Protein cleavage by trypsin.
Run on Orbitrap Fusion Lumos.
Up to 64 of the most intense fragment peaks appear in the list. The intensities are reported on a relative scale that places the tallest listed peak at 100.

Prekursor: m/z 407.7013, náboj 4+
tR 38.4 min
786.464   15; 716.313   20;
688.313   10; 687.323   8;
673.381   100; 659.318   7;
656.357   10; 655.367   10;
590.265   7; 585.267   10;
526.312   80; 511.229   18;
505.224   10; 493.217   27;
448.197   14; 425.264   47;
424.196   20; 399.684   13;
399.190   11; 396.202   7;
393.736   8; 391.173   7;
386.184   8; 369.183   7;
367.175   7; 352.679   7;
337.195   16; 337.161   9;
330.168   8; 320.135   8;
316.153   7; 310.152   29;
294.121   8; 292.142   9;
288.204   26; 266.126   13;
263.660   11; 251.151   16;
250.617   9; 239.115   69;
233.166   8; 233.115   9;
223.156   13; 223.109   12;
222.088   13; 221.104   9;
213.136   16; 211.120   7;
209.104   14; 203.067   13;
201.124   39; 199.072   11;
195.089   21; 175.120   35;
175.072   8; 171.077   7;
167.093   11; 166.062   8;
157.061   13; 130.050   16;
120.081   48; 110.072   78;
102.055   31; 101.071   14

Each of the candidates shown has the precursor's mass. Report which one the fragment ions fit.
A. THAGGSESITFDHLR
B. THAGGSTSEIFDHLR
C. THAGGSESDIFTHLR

It's C: THAGGSESDIFTHLR. Ion types: b and y; matched: 9 for A, 9 for B and 15 for C.

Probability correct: 99%
Marked peaks: imm. E = 102.055, imm. H = 110.072, imm. F = 120.081, internal SD-28 = 175.072, y1 = 175.120, internal SD = 203.067, internal HA = 209.104, a2 = 211.120, y3^2 = 213.136, b2-18 = 221.104, internal HL-28 = 223.156, b2 = 239.115, internal HL = 251.151, y4^2 = 263.660, internal HAG = 266.126, y2 = 288.204, b3-18 = 292.142, b3 = 310.152, internal SDI = 316.153, y5^2 = 337.195, b4 = 367.175, internal FTH = 386.184, y6^2 = 393.736, a5 = 396.202, b5 = 424.196, y3 = 425.264, b6-18 = 493.217, b6 = 511.229, y4 = 526.312, y5-18 = 655.367, y5-17 = 656.357, y5 = 673.381, y6 = 786.464